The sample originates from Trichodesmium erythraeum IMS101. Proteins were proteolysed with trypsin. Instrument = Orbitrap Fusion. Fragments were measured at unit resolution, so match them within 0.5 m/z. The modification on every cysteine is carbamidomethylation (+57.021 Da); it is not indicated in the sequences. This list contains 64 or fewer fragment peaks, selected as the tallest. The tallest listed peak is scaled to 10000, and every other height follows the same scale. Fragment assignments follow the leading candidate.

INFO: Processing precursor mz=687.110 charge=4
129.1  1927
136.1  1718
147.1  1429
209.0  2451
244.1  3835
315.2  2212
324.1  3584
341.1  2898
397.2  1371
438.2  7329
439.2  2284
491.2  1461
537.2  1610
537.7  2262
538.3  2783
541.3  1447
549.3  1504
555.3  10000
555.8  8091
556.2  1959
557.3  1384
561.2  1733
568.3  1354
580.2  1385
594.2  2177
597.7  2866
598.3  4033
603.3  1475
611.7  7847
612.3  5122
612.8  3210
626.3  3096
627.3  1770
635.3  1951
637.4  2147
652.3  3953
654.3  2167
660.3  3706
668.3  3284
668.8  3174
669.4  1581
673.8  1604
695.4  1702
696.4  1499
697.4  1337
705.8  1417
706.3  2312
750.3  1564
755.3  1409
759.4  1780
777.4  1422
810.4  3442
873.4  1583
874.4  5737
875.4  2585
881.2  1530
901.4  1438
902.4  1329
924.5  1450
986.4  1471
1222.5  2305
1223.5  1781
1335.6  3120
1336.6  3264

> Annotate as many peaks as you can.
147.1 = y(1)+, 244.1 = y(2)+, 315.2 = y(3)+, 561.2 = y(5)+, 660.3 = y(6)+, 759.4 = y(7)+, 874.4 = y(8)+, 438.2 = y(8)++, 706.3 = y(13)++, 209.0 = b(2)+, 777.4 = b(7)+, 924.5 = b(8)+, 491.2 = b(9)++, 555.3 = b(10)++, 1222.5 = b(11)+, 611.7 = b(11)++, 1335.6 = b(12)+, 668.3 = b(12)++, 129.1 = y(1)-H2O+, 397.2 = y(4)-NH3+, 875.4 = y(8)+ iso1, 1223.5 = b(11)+ iso1, 1336.6 = b(12)+ iso1

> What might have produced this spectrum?
* AHGFNIHFGQIIPPENVDVVM(+15.99)VAPK: confident, 99%